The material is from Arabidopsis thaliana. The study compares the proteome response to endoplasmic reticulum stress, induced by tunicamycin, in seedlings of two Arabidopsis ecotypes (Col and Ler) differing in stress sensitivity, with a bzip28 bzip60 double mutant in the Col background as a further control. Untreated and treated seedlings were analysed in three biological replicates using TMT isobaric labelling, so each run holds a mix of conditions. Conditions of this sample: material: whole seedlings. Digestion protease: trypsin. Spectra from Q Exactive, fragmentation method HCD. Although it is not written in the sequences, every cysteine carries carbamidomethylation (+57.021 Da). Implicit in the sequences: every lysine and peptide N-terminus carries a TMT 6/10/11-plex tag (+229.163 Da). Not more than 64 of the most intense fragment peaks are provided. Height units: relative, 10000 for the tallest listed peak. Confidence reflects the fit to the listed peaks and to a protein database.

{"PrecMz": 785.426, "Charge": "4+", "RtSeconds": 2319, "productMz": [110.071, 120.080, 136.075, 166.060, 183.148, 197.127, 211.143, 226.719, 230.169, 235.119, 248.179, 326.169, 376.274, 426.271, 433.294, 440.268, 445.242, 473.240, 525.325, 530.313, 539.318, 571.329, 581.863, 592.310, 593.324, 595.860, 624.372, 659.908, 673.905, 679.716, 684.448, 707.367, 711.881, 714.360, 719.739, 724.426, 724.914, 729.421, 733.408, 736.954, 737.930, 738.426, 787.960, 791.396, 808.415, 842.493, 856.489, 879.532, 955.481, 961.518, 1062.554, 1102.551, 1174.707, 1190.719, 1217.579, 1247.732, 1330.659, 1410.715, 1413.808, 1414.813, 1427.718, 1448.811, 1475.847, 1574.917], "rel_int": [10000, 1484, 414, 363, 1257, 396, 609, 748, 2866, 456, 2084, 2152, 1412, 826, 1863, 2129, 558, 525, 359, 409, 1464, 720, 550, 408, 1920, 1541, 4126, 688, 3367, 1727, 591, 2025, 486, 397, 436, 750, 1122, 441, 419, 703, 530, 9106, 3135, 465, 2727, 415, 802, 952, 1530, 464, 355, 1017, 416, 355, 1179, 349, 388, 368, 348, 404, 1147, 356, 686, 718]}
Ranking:
1) KYEPTIGVEVHPLDFFTNCGK (99%)
Elemental formula: C136[13C]12H227N30[15N]3O39S | Intensity explained: 82%
Interpreted peaks: 110.071: Imm-H, 738.426: b9 2+, 624.372: b7 2+, 673.905: b8 2+, 787.960: b10 2+, 230.169: whole tag, 808.415: y5, 326.169: int(PLD), 440.268: b3 2+, 707.367: y4, 593.324: y3, 433.294: y2, 679.716: b14 3+, 595.860: b6 2+, 955.481: y6, 120.080: Imm-F, 539.318: b5 2+, 376.274: y1, 183.148: int(PL-CO), 1217.579: y8, 1427.718: y10, 1102.551: y7, 879.532: b3, 856.489: b11 2+, 571.329: b11 3+, 1574.917: b10, 1475.847: b9, 211.143: int(PL), 473.240: int(PLDF), 791.396: y5-NH3, 235.119: int(HP), 729.421: b9-H2O 2+, 136.075: Imm-Y, 530.313: b5-H2O 2+, 714.360: y10 2+, 1330.659: y9, 1190.719: b6, 1247.732: b7